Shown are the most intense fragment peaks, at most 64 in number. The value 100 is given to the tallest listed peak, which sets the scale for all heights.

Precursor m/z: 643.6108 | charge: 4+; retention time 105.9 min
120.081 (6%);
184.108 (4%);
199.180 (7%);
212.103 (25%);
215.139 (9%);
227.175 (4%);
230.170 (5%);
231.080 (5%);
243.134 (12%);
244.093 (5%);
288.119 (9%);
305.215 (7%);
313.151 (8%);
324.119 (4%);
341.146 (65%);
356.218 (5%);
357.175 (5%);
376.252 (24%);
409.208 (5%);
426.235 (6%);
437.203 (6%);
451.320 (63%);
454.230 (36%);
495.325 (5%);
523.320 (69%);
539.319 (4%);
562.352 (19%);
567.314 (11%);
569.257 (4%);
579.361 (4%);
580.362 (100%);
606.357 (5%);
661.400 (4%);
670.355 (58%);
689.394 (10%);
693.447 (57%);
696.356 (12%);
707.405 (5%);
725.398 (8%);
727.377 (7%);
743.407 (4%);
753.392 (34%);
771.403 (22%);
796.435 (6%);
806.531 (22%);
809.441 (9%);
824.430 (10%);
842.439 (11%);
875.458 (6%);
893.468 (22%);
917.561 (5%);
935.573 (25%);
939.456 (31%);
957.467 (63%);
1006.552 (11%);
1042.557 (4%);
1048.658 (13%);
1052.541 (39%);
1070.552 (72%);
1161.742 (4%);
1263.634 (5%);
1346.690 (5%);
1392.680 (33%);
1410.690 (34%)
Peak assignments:
451.320  y1 +K[TMTpro]
580.362  y2 +E
693.447  y3 +L
806.531  y4 +L
935.573  y5 +E
1048.658  y6 +I
1161.742  y7 +L
376.252  b1 +[TMTpro]-A
523.320  b2 +F
670.355  b3 +M[Oxidation]
771.403  b4 +T
842.439  b5 +A
957.467  b6 +D
1070.552  b7 +L
1410.690  b10 +PNE
562.352  y2-H2O
917.561  y5-H2O
606.357  b3-CH4SO
707.405  b4-CH4SO
753.392  b4-H2O
824.430  b5-H2O
893.468  b6-CH4SO
939.456  b6-H2O
1006.552  b7-CH4SO
1052.541  b7-H2O
1263.634  b9-H2O
1346.690  b10-CH4SO
1392.680  b10-H2O
495.325  a2
743.407  a4
1042.557  a7
184.108  PN-CO internal
199.180  LI-CO internal
212.103  PN internal
215.139  EL-CO internal
227.175  LI internal
243.134  EL internal
244.093  NE internal
288.119  TAD internal
341.146  PNE internal
356.218  ELI internal
357.175  NEL internal
454.230  LPNE internal
567.314  PNELI internal
696.356  PNELIE internal
120.081  immonium F
305.215  intact tag
Assignment: [TMTpro]-AFM[Oxidation]TADLPNELIELLEK[TMTpro], probability 99%
Modified residues: a TMTpro tag on the N-terminus, oxidation on M3 and a TMTpro tag on K17; Monoisotopic mass: 2570.4163 Da; Precursor mass error: -0.8 ppm; Backbone bonds with an ion: 14 of 16; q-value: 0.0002; Organism: Rattus norvegicus; Residues whose order the peaks leave open: P8-E10

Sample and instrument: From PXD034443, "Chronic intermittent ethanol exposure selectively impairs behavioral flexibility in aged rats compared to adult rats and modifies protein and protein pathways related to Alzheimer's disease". Source species: Rattus norvegicus. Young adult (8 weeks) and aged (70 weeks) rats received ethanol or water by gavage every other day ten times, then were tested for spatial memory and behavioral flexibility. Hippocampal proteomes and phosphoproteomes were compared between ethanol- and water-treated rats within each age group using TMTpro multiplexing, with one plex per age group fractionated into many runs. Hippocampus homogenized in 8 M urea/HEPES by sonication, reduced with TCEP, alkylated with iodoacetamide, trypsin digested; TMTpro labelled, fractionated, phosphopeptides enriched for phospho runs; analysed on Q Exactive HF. Sample conditions: material: hippocampus; time: aged (70 weeks old at start); tmt mix: ethanol gavage and water gavage rats; fraction: 4. The enzyme used for digestion was trypsin. Instrument of acquisition: Q Exactive HF.